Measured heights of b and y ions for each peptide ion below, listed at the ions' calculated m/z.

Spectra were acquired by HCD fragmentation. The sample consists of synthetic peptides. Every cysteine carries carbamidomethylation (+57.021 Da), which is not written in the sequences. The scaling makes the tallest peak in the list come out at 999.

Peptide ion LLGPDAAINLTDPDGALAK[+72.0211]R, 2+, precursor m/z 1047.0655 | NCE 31
  175.119		435 "y1"
  227.175		49 "b2"
  284.197		145 "b3"
  375.235		159 "y2"
  381.250		10 "b4"
  446.272		140 "y3"
  496.277		49 "b5"
  559.356		85 "y4"
  567.314		155 "b6"
  638.351		404 "b7"
  687.415		385 "y6"
  751.435		204 "b8"
  763.912		8 "y14²⁺"
  856.944		7 "y16²⁺"
  865.478		18 "b9"
  899.495		999 "y8"
  905.471		51 "y17²⁺"
  933.981		110 "y18²⁺"
  978.562		26 "b10"
  990.523		21 "y19²⁺"
  1014.521		350 "y9"
  1079.609		26 "b11"
  1115.569		332 "y10"
  1228.653		423 "y11"
  1342.696		610 "y12"
  1455.780		377 "y13"
  1526.817		108 "y14"
  1597.854		62 "y15"
  1647.859		10 "b17"
  1718.896		7 "b18"
  1866.956		15 "y18"

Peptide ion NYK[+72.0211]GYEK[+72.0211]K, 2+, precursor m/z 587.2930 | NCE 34
  147.113		353 "y1"
  268.129		34 "b4²⁺"
  278.114		101 "b2"
  320.171		274 "y4²⁺"
  347.229		592 "y2"
  448.740		112 "y6²⁺"
  476.271		123 "y3"
  478.230		216 "b3"
  530.271		71 "y7²⁺"
  535.251		64 "b4"
  639.335		128 "y4"
  696.356		999 "y5"
  896.472		734 "y6"
  1059.536		34 "y7"

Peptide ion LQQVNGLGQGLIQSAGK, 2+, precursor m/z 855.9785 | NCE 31
  147.113		554 "y1"
  204.134		566 "y2"
  242.150		960 "b2"
  275.171		279 "y3"
  362.203		269 "y4"
  370.208		999 "b3"
  451.259		137 "y9²⁺"
  469.277		72 "b4"
  490.262		620 "y5"
  583.320		135 "b5"
  603.346		350 "y6"
  716.430		78 "y7"
  753.425		71 "b7"
  773.452		224 "y8"
  810.447		17 "b8"
  901.510		84 "y9"
  938.505		36 "b9"
  958.532		237 "y10"
  995.527		46 "b10"
  1071.616		45 "y11"
  1128.637		354 "y12"
  1242.680		19 "y13"
  1341.749		39 "y14"